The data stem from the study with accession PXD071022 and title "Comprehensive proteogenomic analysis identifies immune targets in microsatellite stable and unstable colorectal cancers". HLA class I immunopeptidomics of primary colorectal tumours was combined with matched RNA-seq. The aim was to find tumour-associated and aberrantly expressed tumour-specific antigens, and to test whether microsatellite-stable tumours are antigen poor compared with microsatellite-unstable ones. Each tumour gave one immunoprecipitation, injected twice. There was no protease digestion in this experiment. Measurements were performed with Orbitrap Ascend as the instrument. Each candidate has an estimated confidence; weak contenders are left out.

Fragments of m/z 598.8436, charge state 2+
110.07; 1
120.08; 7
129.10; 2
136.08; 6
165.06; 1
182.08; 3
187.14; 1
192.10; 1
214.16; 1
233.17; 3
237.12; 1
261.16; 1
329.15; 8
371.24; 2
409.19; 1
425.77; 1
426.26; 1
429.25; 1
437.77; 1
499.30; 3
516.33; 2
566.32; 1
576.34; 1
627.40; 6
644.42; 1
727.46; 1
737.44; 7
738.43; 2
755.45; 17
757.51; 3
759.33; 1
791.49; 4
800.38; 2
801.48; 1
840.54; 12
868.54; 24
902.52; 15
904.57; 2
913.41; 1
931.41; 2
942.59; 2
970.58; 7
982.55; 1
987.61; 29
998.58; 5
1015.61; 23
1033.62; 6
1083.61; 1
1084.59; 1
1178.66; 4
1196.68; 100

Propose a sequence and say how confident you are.
1. ITRQKQLFY - firm, 99%

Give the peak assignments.
182.08 y1, 329.15 y2, 982.55 y7, 1083.61 y8, 371.24 b3, 499.30 b4, 627.40 b5, 755.45 b6, 868.54 b7, 1015.61 b8, 737.44 b6-H2O, 738.43 b6-NH3, 425.77 b7-H2O 2+, 426.26 b7-NH3 2+, 998.58 b8-NH3, 187.14 a2, 727.46 a6, 840.54 a7, 987.61 a8, 1196.68 precursor, 120.08 imm. F, 136.08 imm. Y

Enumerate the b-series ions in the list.
b3, b4, b5, b6, b7 and b8.

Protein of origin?
Mortality factor 4-like protein 1 (MORF4L1, Q9UBU8), residues 214 to 222.

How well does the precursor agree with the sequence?
From the calculated m/z, 598.8429, an error of +1.1 ppm follows.

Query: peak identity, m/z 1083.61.
The ion y8 gives the peak at m/z 1083.61; it corresponds to the last 8 residues (TRQKQLFY), charge 1+.